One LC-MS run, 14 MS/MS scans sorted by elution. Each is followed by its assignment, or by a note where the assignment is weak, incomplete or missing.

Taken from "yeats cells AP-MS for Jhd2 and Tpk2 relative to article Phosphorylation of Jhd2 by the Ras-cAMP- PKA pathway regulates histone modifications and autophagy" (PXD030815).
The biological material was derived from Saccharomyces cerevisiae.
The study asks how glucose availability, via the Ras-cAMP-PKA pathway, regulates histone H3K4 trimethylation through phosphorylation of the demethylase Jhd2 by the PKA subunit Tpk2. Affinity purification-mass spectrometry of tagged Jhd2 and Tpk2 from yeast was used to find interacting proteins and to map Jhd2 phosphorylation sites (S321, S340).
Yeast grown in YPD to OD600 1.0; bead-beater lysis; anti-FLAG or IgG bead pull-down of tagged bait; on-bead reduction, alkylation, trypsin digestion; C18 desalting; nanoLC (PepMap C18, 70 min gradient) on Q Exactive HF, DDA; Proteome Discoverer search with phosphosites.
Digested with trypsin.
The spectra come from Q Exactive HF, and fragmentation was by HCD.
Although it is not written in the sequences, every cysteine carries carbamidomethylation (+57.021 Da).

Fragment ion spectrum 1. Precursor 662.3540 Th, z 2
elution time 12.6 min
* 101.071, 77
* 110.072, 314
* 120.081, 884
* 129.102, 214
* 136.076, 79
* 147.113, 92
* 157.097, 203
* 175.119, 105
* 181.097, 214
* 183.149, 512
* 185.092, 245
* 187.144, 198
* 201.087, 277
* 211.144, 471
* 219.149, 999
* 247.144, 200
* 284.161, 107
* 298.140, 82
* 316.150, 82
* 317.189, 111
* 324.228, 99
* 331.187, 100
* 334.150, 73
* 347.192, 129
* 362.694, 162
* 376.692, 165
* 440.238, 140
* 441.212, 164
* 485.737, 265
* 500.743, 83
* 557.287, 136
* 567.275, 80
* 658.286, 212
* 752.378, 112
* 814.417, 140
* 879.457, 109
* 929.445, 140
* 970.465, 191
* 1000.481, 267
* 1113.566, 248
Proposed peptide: PLLADTNHSLSR, probability 0.90
Molecular formula: C56H94N18O19
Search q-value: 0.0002
Interpreted peaks: a2 at 183.149, b2 at 211.144, immonium H at 110.072, y9 at 1000.481, y10 at 1113.566, y7 at 814.417, y8 at 929.445, y10^2 at 557.287, y1 at 175.119, b3 at 324.228, y9^2 at 500.743

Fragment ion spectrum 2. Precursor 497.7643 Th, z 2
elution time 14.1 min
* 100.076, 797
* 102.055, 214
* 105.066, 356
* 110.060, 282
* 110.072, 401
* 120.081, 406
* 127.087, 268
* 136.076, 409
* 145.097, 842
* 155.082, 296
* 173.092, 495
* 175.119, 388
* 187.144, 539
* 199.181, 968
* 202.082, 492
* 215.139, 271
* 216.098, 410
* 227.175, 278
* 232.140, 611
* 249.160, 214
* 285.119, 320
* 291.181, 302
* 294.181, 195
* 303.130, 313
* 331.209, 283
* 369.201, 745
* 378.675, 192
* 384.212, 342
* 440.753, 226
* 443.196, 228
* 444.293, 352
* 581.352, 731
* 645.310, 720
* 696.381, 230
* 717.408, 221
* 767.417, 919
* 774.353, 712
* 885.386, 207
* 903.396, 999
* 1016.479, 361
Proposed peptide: none found

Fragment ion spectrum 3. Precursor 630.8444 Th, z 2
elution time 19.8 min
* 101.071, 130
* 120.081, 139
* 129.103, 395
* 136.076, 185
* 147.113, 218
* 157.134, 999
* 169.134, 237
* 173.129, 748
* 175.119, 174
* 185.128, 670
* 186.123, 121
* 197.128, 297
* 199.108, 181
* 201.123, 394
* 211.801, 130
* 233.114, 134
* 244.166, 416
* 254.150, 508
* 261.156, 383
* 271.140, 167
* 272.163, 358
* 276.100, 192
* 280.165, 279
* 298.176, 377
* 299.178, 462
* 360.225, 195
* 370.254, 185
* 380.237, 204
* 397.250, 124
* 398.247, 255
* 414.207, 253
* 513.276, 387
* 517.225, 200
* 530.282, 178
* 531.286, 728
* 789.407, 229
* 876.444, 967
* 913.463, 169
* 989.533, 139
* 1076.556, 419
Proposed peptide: ALSISSDNLVNK, probability 0.99
Molecular formula: C53H93N15O20
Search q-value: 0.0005
Interpreted peaks: a2 at 157.134, y8 at 876.444, internal LS-CO at 173.129, b2 at 185.128, b3-H2O at 254.150, y10 at 1076.556, a3 at 244.166, y1-H2O at 129.103, internal LS at 201.123, y2 at 261.156, b3 at 272.163, y7 at 789.407, y1 at 147.113, y3 at 360.225, y9 at 989.533

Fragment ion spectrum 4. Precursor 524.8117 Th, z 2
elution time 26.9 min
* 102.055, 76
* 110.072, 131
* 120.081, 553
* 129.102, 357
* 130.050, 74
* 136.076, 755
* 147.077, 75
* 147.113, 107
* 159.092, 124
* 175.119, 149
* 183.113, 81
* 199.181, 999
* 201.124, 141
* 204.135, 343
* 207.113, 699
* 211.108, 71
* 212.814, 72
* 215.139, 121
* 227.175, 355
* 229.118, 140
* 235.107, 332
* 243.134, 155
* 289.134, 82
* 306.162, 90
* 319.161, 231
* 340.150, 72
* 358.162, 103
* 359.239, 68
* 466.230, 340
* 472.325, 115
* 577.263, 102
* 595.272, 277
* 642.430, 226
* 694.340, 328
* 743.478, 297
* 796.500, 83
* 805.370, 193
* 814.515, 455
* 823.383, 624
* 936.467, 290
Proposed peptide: AYATGLLIAR, probability 0.99
Molecular formula: C48H81N13O13
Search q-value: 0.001
Interpreted peaks: immonium Y at 136.076, a2 at 207.113, y8 at 814.515, b2 at 235.107, y7 at 743.478, y6 at 642.430, y1 at 175.119, y4 at 472.325, y8-H2O at 796.500, y3 at 359.239

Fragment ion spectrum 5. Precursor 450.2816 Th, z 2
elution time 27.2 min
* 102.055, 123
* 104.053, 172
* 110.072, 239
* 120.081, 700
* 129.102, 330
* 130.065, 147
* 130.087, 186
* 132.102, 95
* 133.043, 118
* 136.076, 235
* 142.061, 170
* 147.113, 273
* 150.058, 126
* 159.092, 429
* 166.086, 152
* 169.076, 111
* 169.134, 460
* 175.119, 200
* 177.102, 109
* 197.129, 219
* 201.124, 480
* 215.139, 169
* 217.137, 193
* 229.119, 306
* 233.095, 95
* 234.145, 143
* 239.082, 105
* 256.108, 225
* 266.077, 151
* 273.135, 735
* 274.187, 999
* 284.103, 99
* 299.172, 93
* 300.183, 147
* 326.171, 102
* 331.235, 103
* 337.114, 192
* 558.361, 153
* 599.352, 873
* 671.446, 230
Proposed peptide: VELGAVALK, probability 0.98
Molecular formula: C41H74N10O12
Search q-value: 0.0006
Interpreted peaks: a2 at 201.124, y1-H2O at 129.102, b2 at 229.119, y1 at 147.113, y7 at 671.446, y1-NH3 at 130.087, y6 at 558.361, immonium E at 102.055, y3 at 331.235

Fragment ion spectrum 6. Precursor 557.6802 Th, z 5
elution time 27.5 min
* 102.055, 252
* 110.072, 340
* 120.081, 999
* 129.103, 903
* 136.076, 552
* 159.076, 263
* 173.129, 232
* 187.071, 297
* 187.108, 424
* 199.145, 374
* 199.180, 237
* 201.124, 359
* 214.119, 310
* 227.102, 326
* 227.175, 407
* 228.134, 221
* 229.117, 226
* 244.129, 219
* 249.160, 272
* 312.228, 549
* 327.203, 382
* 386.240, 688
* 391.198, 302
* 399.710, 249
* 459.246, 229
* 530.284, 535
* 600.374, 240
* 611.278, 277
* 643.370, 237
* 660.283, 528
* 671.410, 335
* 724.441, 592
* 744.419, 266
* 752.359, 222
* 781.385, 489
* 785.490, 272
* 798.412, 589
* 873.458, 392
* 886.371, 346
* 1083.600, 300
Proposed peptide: VATHDSIGVGEDGPTHQPIETLAHFR, probability 0.90
Molecular formula: C121H186N36O40
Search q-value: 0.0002
Interpreted peaks: immonium F at 120.081, y4 at 530.284, b8 at 781.385, y7 at 873.458, internal IGVG at 327.203, immonium H at 110.072, internal GVG at 214.119, b8^2 at 391.198, y9 at 1083.600, b6 at 611.278, y6 at 744.419, immonium E at 102.055, y5 at 643.370, y3 at 459.246, b22^3 at 752.359

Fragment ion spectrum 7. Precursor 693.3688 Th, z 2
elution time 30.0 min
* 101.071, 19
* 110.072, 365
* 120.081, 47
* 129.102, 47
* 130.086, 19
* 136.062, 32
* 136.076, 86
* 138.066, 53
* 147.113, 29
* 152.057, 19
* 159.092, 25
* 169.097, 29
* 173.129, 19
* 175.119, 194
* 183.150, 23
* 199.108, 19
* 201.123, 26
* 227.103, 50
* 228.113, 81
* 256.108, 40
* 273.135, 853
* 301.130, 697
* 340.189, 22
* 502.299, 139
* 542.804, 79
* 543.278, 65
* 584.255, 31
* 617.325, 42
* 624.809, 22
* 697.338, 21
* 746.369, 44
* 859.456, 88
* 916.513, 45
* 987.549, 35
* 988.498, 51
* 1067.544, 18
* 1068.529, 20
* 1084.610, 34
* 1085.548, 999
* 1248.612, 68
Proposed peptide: VSDPAGSDALNVLK, probability 0.85
Molecular formula: C59H100N16O22
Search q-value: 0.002
Interpreted peaks: y11^2 at 542.804, y1-H2O at 129.102, y9 at 916.513, y10 at 987.549, y11 at 1084.610, y1 at 147.113, b2-H2O at 169.097, y1-NH3 at 130.086

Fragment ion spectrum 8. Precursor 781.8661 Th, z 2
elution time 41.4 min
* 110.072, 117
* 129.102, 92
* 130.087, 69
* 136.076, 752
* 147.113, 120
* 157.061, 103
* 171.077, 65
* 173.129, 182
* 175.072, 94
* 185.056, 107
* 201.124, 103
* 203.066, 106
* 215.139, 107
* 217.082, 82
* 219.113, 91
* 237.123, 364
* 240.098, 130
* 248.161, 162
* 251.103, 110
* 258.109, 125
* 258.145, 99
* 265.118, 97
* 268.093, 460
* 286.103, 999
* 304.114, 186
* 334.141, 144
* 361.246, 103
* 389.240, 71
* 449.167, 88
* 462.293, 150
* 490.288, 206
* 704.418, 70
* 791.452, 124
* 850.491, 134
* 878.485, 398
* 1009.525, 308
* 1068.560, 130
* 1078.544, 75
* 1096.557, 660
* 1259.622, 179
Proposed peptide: DSTYSMSST[Formyl]LTLTK, probability 0.35; else DSTYSMSSTLT[Formyl]LTK, probability 0.35; else DSTYSMSSTLTLT[Formyl]K, probability 0.05; else DSTYSMSS[Formyl]TLTLTK, probability 0.05
The site of the modification is ambiguous.
Interpreted peaks (top candidate): b3-H2O at 286.103, immonium Y at 136.076, y10 at 1096.557, y8 at 878.485, internal TY-CO at 237.123, y9 at 1009.525, b3 at 304.114, y11 at 1259.622, y2 at 248.161, y4 at 462.293, y7 at 791.452, y1 at 147.113, internal YS at 251.103, internal LT at 215.139, b2-H2O at 185.056, b2 at 203.066, y3 at 361.246, internal TY at 265.118, a2 at 175.072, y1-H2O at 129.102, b4-H2O at 449.167, internal ST[Formyl] at 217.082, y10-H2O at 1078.544, y6 at 704.418, y1-NH3 at 130.087

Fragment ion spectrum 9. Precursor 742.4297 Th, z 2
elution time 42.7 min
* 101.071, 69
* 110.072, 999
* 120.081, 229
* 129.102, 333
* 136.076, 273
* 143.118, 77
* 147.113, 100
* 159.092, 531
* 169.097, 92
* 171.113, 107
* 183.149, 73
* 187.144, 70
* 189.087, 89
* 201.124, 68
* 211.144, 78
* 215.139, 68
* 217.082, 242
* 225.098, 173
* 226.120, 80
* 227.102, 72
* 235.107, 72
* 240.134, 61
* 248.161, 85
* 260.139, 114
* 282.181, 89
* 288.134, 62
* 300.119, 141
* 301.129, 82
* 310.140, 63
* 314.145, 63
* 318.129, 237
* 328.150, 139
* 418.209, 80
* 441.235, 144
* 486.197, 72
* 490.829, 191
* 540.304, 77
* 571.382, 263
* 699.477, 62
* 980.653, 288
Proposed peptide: SETWPAIKPLLTK, probability 0.99
Molecular formula: C70H114N16O19
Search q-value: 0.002
Interpreted peaks: immonium W at 159.092, y1-H2O at 129.102, y9 at 980.653, y5 at 571.382, b2 at 217.082, b3 at 318.129, y9^2 at 490.829, b3-H2O at 300.119, y1 at 147.113, internal PAI at 282.181, a2 at 189.087, y2 at 248.161, b4-H2O at 486.197, y6 at 699.477

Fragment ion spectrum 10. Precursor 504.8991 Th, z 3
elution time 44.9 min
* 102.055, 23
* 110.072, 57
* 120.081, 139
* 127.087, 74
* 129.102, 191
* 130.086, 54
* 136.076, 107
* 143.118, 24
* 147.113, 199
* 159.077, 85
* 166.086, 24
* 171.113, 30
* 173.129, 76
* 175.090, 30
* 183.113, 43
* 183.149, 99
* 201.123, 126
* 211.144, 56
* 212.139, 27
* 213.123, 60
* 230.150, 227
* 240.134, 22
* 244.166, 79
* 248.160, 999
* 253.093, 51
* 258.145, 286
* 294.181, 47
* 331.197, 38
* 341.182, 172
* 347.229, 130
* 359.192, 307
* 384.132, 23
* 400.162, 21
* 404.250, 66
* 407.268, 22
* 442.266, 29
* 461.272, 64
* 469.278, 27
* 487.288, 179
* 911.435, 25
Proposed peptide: AMDHFPDYELFK, probability 0.80
Interpreted peaks: y1 at 147.113, y1-H2O at 129.102, y5-H2O^2 at 341.182, immonium F at 120.081, immonium Y at 136.076, immonium H at 110.072, y1-NH3 at 130.086, y2 at 294.181, a2 at 175.090, y7 at 911.435, immonium E at 102.055, y3 at 407.268

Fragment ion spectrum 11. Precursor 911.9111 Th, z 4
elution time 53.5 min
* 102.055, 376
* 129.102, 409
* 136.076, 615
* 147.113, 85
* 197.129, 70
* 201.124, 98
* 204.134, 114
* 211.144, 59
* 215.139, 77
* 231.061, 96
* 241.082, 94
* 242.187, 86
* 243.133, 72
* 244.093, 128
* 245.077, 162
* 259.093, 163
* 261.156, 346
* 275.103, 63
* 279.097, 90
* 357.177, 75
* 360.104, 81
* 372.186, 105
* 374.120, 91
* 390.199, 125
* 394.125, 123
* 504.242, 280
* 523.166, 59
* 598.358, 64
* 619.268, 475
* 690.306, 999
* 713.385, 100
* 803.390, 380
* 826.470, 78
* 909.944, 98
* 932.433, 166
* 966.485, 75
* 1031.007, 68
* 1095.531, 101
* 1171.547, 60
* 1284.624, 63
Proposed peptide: LKDQLDIDDDLKEYNLEEYDDEEIADNEGGK at M+1, probability 0.99
Molecular formula: C154H235N37O65
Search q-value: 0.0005
Interpreted peaks: y7 at 690.306, immonium Y at 136.076, y6 at 619.268, y1-H2O at 129.102, y8 at 803.390, immonium E at 102.055, y3 at 261.156, y5 at 504.242, y9 at 932.433, internal EE at 259.093, internal DE at 245.077, internal DQ at 244.093, y4 at 390.199, internal YDD at 394.125, y2 at 204.134, y4-H2O at 372.186, b18^2 at 1095.531, b6 at 713.385, b15^2 at 909.944, internal DD at 231.061, internal EE-H2O at 241.082, internal DEE at 374.120, internal YD at 279.097, b2 at 242.187, y1 at 147.113, internal DDE at 360.104, b7 at 826.470, internal LE-CO at 215.139, b16^2 at 966.485, internal DQL at 357.177, internal LE at 243.133, b17^2 at 1031.007, b5 at 598.358, b11 at 1284.624, b10 at 1171.547, internal EYDD at 523.166

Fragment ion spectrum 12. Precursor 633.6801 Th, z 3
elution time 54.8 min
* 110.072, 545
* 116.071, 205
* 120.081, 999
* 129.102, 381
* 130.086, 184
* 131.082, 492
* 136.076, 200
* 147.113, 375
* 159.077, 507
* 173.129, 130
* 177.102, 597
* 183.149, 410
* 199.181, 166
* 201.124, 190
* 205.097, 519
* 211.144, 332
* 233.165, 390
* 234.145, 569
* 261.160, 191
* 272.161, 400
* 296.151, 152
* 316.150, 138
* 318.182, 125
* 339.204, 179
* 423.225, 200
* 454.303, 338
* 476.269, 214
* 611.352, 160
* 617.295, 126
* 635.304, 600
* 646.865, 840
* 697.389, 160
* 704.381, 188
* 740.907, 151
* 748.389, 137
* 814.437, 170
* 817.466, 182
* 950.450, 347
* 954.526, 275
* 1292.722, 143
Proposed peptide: SAIFSTPLQHIVELESK, probability 0.99
Molecular formula: C86H139N21O27
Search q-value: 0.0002
Interpreted peaks: immonium F at 120.081, y11^2 at 646.865, y2 at 234.145, immonium H at 110.072, b2 at 159.077, a2 at 131.082, internal PL-CO at 183.149, b3 at 272.161, internal IF-CO at 233.165, y1-H2O at 129.102, y1 at 147.113, internal PL at 211.144, y8 at 954.526, y4 at 476.269, internal IF at 261.160, y6 at 704.381, y1-NH3 at 130.086, y7 at 817.466, internal PLQ at 339.204, y14^2 at 814.437, y12^2 at 697.389, y13^2 at 740.907, y11 at 1292.722

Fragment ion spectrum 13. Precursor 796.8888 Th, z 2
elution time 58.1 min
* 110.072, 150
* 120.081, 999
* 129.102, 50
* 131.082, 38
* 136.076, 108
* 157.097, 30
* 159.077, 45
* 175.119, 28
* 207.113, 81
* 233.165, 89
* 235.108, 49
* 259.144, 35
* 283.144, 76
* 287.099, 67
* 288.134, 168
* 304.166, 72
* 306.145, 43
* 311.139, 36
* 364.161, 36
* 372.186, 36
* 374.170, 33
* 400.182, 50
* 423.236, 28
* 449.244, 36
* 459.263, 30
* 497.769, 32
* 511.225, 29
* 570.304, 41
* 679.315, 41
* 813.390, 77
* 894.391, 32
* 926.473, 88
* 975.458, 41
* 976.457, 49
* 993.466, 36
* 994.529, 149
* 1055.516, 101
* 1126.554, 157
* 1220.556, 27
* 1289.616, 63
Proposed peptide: GVFYAELNEFFTR, probability 0.99
Molecular formula: C76H105N17O21
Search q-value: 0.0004
Interpreted peaks: immonium F at 120.081, y9 at 1126.554, immonium Y at 136.076, y8 at 1055.516, y7 at 926.473, internal YA-CO at 207.113, y6 at 813.390, internal FY-CO at 283.144, b3 at 304.166, y10 at 1289.616, a2 at 129.102, internal YA at 235.108, y4 at 570.304, internal FY at 311.139, b2 at 157.097, y1 at 175.119, y3 at 423.236

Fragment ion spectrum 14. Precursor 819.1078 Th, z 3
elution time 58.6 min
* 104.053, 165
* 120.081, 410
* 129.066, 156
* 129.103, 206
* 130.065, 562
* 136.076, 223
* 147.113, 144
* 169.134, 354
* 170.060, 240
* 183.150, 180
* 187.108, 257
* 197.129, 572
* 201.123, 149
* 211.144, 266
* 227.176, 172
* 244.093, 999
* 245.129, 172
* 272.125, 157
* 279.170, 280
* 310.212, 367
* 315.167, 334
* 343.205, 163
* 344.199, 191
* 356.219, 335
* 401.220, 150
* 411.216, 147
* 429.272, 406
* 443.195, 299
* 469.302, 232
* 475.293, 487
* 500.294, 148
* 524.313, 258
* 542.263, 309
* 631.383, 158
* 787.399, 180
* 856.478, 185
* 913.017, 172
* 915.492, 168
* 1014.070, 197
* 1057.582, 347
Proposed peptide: AGDVSTTLQVVNELLKDETVAPR, probability 0.60
Interpreted peaks: b3 at 244.093, y7 at 787.399, y8 at 915.492, y3 at 343.205, b2 at 129.066